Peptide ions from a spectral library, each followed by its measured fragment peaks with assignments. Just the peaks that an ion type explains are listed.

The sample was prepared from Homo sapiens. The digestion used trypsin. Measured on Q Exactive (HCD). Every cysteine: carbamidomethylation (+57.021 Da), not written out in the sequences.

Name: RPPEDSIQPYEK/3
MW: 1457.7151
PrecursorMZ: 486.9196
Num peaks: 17
101.072 14 imm Q
102.056 15 imm E
129.104 100 y1-H2O
130.088 9 y1-NH3
136.077 37 imm Y
147.114 18 y1
254.158 7 b2
258.150 8 y2-H2O
276.160 13 y2
316.156 8 internal DSI
439.223 7 y3
536.274 32 y4
595.290 14 b5
646.328 10 y5-H2O
647.307 15 y5-NH3
664.328 16 y5
682.328 36 b6
Confidence: 0.99

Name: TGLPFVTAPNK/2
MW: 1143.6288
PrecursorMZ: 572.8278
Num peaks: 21
84.082 6 imm K-NH3
86.097 100 imm L/I
120.082 17 imm F
129.104 13 y1-H2O
147.114 10 y1
159.077 9 b2
183.151 5 internal LP-CO
201.127 6 internal VT
211.147 4 internal LP
217.137 11 internal PF-CO
244.134 4 y2-NH3
245.131 15 internal PF
358.212 17 y3
429.245 6 y4
437.251 23 y8²⁺
516.287 5 b5
530.296 9 y5
629.369 15 y6
776.434 10 y7
873.483 29 y8
998.520 4 b10
Confidence: 0.99

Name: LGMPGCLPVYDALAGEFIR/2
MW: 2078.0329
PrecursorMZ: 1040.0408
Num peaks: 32
155.084 2 internal PG
171.114 2 b2
175.121 4 y1
197.131 1 internal PV
246.130 2 internal CL-CO
274.126 1 internal CL
302.158 2 b3
315.115 26 internal PGC
428.201 16 internal PGCL
435.280 3 y3
525.253 2 internal PGCLP
616.266 5 b6
621.343 6 y5
624.321 3 internal PGCLPV
675.862 2 y12²⁺
692.382 6 y6
701.356 3 a7
729.354 4 b7
805.465 4 y7
876.503 12 y8
889.459 14 y16²⁺
954.977 2 y17²⁺
955.477 2 y17²⁺+i
991.535 9 y9
1154.603 14 y10
1253.673 5 y11
1333.681 2 y12-NH3
1350.702 100 y12
1463.785 12 y13
1623.799 3 y14
1680.828 5 y15
1777.870 6 y16
Confidence: 0.99

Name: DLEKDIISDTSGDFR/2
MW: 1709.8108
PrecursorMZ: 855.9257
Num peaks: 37
120.083 3 imm F
175.121 10 y1
201.126 42 a2
229.121 37 b2
240.137 34 internal EK-H2O
244.133 6 internal KD
258.148 9 internal EK
322.191 90 y2
355.164 4 internal EKD-H2O
357.215 7 internal KDI
358.162 13 b3
373.178 9 internal EKD
468.248 8 b4-H2O
470.302 8 internal KDII
486.264 16 b4
494.247 4 y4
581.276 6 y5
583.278 14 b5-H2O
584.268 4 b5-NH3
601.289 58 b5
677.341 31 y12²⁺
682.324 33 y6
714.377 38 b6
732.853 6 y13-H2O²⁺
741.859 12 y13²⁺
797.348 16 y7
827.448 17 b7
846.898 11 precursor-H2O²⁺
847.417 12 precursor-NH3²⁺
884.384 97 y8
997.470 100 y9
1029.509 7 b9
1110.561 49 y10
1207.553 5 y11-H2O
1225.585 88 y11
1353.675 20 y12
1389.675 16 b13
Confidence: 0.99